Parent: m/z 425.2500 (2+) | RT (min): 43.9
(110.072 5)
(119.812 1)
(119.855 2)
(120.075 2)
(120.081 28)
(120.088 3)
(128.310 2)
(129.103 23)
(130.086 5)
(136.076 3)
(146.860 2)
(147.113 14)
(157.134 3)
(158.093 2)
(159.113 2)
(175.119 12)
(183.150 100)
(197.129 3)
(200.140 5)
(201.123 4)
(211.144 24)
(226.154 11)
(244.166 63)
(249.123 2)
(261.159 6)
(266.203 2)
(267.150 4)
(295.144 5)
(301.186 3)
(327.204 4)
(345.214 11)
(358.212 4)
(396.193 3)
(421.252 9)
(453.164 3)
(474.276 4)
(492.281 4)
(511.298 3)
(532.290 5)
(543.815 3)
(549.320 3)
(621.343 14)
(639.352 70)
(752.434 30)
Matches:
1) PIFFTPK (prob. 99%)
PTMs: none
Monoisotopic mass: 848.4796 Da
Mass error: +6.8 ppm
Explained intensity: 84%
Cleavages seen: 6 of 6
Species: Homo sapiens
Precursor neutral mass: 848.485 Da
Ions assigned: 147.113 (y1), 244.166 (y2), 345.214 (y3), 492.281 (y4), 639.352 (y5), 752.434 (y6), 211.144 (b2), 358.212 (b3), 129.103 (y1-H2O), 130.086 (y1-NH3), 226.154 (y2-H2O), 327.204 (y3-H2O), 474.276 (y4-H2O), 621.343 (y5-H2O), 183.150 (a2), 249.123 (int(FT)), 261.159 (int(IF)), 267.150 (int(FF-CO)), 295.144 (int(FF)), 396.193 (int(FFT)), 120.081 (imm F)

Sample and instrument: Sample: Homo sapiens. The digesting enzyme was trypsin. Ions fragmented via HCD.